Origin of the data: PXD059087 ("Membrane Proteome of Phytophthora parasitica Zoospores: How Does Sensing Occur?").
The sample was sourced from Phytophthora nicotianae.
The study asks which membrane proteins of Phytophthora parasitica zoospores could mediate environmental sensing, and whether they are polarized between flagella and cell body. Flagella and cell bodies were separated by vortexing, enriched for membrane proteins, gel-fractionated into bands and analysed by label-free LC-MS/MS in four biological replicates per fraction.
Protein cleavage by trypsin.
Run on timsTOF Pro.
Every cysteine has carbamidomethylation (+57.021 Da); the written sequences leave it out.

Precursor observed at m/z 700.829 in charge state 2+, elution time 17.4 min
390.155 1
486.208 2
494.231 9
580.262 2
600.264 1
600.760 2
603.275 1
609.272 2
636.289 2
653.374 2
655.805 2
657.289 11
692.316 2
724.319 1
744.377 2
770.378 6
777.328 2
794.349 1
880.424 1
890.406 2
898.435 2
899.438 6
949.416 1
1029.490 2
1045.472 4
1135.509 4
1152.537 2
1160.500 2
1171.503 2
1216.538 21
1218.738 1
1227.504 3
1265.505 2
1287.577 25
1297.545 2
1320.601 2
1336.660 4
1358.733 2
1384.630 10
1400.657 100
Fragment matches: 494.231: y4, 657.289: y5, 770.378: y6, 898.435: y7, 1045.472: y8, 580.262: y9++, 1216.538: y10, 1287.577: y11, 744.377: b7, 880.424: y7-H2O, 1152.537: y10-CH4SO, 600.264: y10-NH3++, 486.208: b5-NH3, 890.406: b8-NH3, 692.316: precursor-NH3++, 1400.657: precursor
Candidate: IAGNM[+15.9949]QLYSMEK
Match probability: 0.99
PTMs: oxidation on M5; Calculated mass: 1399.6476 Da; Matched intensity: 76%; Precursor neutral mass: 1399.643 Da